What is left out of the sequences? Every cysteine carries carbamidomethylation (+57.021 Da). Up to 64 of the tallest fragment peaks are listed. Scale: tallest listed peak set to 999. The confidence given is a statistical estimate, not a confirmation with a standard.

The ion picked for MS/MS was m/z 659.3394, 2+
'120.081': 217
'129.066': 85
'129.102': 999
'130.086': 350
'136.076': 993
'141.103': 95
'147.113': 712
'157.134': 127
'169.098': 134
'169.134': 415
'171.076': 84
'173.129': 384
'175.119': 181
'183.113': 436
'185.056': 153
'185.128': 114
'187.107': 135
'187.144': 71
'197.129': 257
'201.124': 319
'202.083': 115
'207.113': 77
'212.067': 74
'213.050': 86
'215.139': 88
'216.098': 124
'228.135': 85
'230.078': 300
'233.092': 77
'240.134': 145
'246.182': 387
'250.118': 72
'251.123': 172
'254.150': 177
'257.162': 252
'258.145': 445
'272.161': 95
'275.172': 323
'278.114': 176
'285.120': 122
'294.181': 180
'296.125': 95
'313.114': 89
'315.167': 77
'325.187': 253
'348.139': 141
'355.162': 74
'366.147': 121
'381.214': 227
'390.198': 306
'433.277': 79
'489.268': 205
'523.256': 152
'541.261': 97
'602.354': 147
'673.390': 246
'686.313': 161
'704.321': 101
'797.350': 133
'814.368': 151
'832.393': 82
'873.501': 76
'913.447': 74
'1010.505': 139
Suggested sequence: DNTNSLALVDQK
P(correct): 99%
Molecular formula: C54H92N16O22; Calculated mass: 1316.6572 Da; Mass error: +5.3 ppm; Bonds covered: 8 of 11; Protein: TPR domain protein (TDE_1102, Q73NQ0); Location: 79-90; Neutral mass: 1316.664 Da; Order not fixed by the main ion series: D1-N2, T3-N4, S5-L6
Fragment assignments: y1 +K 147.113; y2 +Q 275.172; y3 +D 390.198; y4 +V 489.268; y5 +L 602.354; y6 +A 673.390; y8 +SL 873.501; b2 +DN 230.078; y1-H2O 129.102; y1-NH3 130.086; y2-H2O 257.162; y2-NH3 258.145; b2-H2O 212.067; b2-NH3 213.050; b3-H2O 313.114; a2 202.083; internal-SLA-H2O 254.150; internal-SLA 272.161; internal-NSL 315.167

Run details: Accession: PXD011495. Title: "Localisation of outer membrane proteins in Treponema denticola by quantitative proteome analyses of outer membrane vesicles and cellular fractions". Sample organism: Treponema denticola ATCC 35405. Sample conditions: strain: ATCC 35405. Proteins were subjected to digestion with trypsin. MS2 spectra: HCD, acquired on Q Exactive.